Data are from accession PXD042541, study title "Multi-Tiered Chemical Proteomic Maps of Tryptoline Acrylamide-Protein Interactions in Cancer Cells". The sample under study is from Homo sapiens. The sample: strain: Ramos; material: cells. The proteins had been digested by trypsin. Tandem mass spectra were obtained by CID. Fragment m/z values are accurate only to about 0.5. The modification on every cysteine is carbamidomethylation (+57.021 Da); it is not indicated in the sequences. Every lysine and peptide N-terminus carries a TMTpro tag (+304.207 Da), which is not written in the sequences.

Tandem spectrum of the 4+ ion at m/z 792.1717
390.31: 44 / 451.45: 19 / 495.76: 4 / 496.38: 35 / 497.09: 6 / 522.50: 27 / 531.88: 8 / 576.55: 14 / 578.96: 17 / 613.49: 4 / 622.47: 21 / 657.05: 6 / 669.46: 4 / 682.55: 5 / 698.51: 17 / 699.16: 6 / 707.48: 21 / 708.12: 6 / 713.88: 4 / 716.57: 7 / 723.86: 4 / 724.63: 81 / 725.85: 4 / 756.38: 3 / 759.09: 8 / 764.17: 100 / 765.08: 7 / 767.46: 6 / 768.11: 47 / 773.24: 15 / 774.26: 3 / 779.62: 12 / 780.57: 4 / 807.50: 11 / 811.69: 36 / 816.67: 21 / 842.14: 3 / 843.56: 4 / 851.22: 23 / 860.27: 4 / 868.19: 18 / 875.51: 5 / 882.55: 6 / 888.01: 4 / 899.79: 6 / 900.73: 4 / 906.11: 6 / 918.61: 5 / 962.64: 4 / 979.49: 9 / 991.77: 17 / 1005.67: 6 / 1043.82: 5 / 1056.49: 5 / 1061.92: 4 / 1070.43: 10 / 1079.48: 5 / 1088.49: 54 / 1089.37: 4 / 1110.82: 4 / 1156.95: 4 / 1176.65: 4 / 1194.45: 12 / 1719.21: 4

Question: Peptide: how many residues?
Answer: The peptide is 25 residues long.

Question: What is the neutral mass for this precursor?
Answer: That works out to 3164.658 Da: (m/z − 1.00728) × 4.

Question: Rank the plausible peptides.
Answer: SAIPEQIISSTLSSPSSNAPDPCAK
Confidence: firm, 99%

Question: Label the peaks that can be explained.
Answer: y1 451.45 | y2 522.50 | y3 682.55 | y4 779.62 | y4 2+ 390.31 | y6 991.77 | y6 2+ 496.38 | y7 2+ 531.88 | y8 1176.65 | y11 2+ 724.63 | y12 2+ 768.11 | y13 2+ 811.69 | y14 2+ 868.19 | y15 2+ 918.61 | y17 2+ 1005.67 | b3 576.55 | b8 1156.95 | b8 2+ 578.96 | b9 2+ 622.47 | b12 2+ 773.24 | b13 2+ 816.67 | b14 1719.21 | b14 2+ 860.27 | b19 2+ 1088.49 | b21 2+ 1194.45 | y12-H2O 2+ 759.09 | b12-H2O 2+ 764.17 | b13-H2O 2+ 807.50 | b14-H2O 2+ 851.22 | b15-H2O 2+ 899.79 | y4 M+1 780.57

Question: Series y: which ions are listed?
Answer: y1, y2, y3, y4, y6, y7, y8, y11, y12, y13, y14, y15 and y17.

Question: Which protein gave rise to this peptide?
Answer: Nuclear envelope pore membrane protein POM 121 (POM121, Q96HA1), residues 285 to 309 (other genes whose proteins hold it: 2).

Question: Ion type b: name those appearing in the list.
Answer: b3, b8, b9, b12, b13, b14, b19 and b21.